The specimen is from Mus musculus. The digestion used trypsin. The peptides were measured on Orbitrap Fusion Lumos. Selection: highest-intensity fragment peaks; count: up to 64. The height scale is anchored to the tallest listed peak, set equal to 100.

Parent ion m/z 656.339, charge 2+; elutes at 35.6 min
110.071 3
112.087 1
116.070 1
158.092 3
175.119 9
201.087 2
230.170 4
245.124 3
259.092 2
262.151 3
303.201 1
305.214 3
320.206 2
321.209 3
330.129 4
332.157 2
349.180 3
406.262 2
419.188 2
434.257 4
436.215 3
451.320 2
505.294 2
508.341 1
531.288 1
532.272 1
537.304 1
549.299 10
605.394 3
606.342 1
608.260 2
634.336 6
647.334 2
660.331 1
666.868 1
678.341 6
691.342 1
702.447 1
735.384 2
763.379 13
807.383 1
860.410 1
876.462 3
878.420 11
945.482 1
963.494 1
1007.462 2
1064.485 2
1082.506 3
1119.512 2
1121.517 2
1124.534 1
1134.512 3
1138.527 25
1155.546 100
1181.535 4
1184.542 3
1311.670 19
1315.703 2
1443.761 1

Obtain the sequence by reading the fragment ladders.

Precursor (2+) at m/z 656.339: neutral mass 1310.663 Da.

y-ion series, C-terminus onward, starting at 19.018 (water plus a proton):
y1 175.119: +156.101 = R
y2 262.151: +87.032 = S
y3 349.180: +87.029 = S
y4 436.215: +87.035 = S
y5 549.299: +113.084 = L/I
y6 678.341: +129.042 = E
y7 807.383: +129.042 = E
y8 878.420: +71.037 = A
Last y -> MH+ (whole peptide): 433.25 = E with the terminal +304.21

b ladder, read from the N-terminal end, beginning with a proton (1.007):
b1 434.257: +433.250 = E with the terminal +304.21
b2 505.294: +71.037 = A
b3 634.336: +129.042 = E
b4 763.379: +129.043 = E
b5 876.462: +113.083 = L/I
b6 963.494: +87.032 = S
MH+ minus water minus the last b ion: 330.17 = residues not identified by this step

Sequence matched: (tmtpro)-EAEEISSSR (theoretical mass 1310.664 Da). Caveat: nothing in these steps tells L from I.

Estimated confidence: 99%
Ion assignments:
| m/z | ion |
|---|---|
| 112.087 | imm. R-17 |
| 158.092 | y1-17 |
| 175.119 | y1 |
| 245.124 | y2-17 |
| 262.151 | y2 |
| 305.214 | intact tag |
| 330.129 | int. AEE |
| 332.157 | y3-17 |
| 349.180 | y3 |
| 406.262 | a1 |
| 419.188 | y4-17 |
| 434.257 | b1 |
| 436.215 | y4 |
| 505.294 | b2 |
| 531.288 | y5-18 |
| 532.272 | y5-17 |
| 549.299 | y5 |
| 606.342 | a3 |
| 634.336 | b3 |
| 647.334 | precursor-18^2 |
| 660.331 | y6-18 |
| 678.341 | y6 |
| 735.384 | a4 |
| 763.379 | b4 |
| 807.383 | y7 |
| 860.410 | y8-18 |
| 876.462 | b5 |
| 878.420 | y8 |
| 945.482 | b6-18 |
| 963.494 | b6 |
| 1311.670 | precursor |